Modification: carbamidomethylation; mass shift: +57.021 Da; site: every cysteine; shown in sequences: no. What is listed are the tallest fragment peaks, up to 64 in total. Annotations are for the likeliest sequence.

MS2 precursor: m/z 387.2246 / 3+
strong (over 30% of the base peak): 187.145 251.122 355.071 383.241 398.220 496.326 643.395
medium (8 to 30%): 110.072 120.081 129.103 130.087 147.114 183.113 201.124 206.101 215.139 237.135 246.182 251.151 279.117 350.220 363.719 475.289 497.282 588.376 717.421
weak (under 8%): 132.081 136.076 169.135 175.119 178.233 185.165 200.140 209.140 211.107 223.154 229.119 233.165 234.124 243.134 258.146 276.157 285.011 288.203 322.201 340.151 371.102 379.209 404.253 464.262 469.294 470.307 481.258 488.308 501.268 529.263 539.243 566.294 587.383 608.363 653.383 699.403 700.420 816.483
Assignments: y1-18 at 129.103; y1-17 at 130.087; y1 at 147.114; a2 at 187.145; b2 at 215.139; y2-18 at 258.146; y2 at 276.157; y3 at 404.253; y8-18^2 at 464.262; y4 at 475.289; y5 at 588.376; y6-18 at 699.403; y6 at 717.421; y7 at 816.483
Best candidate: TLEVELAKEK, 0.99
Mods: none
Molecular formula: C51H90N12O18
Monoisotopic mass: 1158.6496 Da
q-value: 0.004
Precursor neutral mass: 1158.652 Da

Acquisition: The enzyme used for digestion was trypsin. The mass spectrometer used was Orbitrap Fusion Lumos, with HCD as the fragmentation method.